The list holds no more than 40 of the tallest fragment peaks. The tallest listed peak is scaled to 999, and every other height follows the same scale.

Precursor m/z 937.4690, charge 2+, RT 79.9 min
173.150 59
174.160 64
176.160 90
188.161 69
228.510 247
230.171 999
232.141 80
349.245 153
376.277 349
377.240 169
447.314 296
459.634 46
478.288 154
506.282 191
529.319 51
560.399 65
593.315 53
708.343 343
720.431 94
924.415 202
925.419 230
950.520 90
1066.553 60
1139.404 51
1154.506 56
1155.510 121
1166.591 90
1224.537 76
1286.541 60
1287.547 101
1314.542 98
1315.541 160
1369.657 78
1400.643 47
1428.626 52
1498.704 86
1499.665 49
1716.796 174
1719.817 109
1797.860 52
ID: [TMT6plex]-FESDTDTEC[Carbamidomethyl]IAK[TMT6plex] (confident)
Mods: a TMT 6/10/11-plex tag on the N-terminus, carbamidomethylation on C9 and a TMT 6/10/11-plex tag on K12
Chemical formula: C74[13C]8H130N16[15N]2O29S
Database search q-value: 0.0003
Order not fixed by the main ion series: T5-D6, T7-E8
Labelled peaks: 230.171: whole tag | 349.245: a1 | 376.277: y1 | 377.240: b1 | 447.314: y2 | 478.288: a2 | 506.282: b2 | 560.399: y3 | 593.315: b3 | 708.343: b4 | 720.431: y4 | 924.415: b6 | 925.419: b6 M+1 | 950.520: y6 | 1154.506: b8 | 1166.591: y8 | 1286.541: a9 | 1314.542: b9

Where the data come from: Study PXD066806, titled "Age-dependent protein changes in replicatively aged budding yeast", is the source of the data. The sample was taken from Saccharomyces cerevisiae. Sample details: strain: BY4743 (diploid); material: isolated nuclei. Protease: trypsin. MS/MS acquired on Q Exactive.